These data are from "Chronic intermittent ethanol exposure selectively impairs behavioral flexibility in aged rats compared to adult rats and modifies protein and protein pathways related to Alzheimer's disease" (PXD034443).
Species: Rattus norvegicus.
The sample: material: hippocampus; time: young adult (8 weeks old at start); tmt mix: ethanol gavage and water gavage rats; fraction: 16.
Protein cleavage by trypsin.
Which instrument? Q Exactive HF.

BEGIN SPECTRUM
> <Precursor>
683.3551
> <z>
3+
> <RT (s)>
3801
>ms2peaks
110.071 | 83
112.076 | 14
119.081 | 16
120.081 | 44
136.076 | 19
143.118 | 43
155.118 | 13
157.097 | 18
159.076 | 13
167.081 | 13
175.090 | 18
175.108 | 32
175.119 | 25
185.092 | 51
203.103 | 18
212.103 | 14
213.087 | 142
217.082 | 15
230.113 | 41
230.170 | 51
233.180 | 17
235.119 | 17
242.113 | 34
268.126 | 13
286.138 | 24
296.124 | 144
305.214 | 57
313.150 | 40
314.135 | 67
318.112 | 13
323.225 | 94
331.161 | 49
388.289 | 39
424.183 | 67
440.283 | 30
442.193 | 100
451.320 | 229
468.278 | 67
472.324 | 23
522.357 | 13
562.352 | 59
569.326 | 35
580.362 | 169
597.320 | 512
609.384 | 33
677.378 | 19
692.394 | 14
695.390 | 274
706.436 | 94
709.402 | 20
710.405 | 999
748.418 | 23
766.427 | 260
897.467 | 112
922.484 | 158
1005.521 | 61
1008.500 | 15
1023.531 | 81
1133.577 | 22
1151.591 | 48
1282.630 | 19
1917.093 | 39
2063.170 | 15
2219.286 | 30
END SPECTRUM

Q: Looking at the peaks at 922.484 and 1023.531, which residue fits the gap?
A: The distance between the peaks is 101.047, which fits the residue mass of threonine (T), 101.048.

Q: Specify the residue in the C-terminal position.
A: K, lysine.

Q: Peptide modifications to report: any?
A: Modified: yes (a TMTpro tag on the N-terminus and a TMTpro tag on K12).

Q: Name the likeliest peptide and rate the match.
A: [TMTpro]-YEIPDTQMADEK[TMTpro]
P(correct): 99%
Lower-ranked matches: -

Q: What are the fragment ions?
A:
451.320,y1
580.362,y2
695.390,y3
766.427,y4
897.467,y5
468.278,b1
597.320,b2
710.405,b3
922.484,b5
1023.531,b6
1151.591,b7
1282.630,b8
562.352,y2-H2O
677.378,y3-H2O
748.418,y4-H2O
1008.500,y6-NH3
692.394,b3-H2O
1005.521,b6-H2O
1133.577,b7-H2O
440.283,a1
569.326,a2
185.092,internal-PD-CO
212.103,internal-TQ-H2O
213.087,internal-PD
217.082,internal-DT
230.113,internal-TQ
296.124,internal-PDT-H2O
314.135,internal-PDT
318.112,internal-MAD
442.193,internal-PDTQ
136.076,imm Y
305.214,intact tag

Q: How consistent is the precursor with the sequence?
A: The error is +0.3 ppm relative to the theoretical m/z of 683.3549.

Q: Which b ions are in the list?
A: b1, b2, b3, b5, b6, b7 and b8.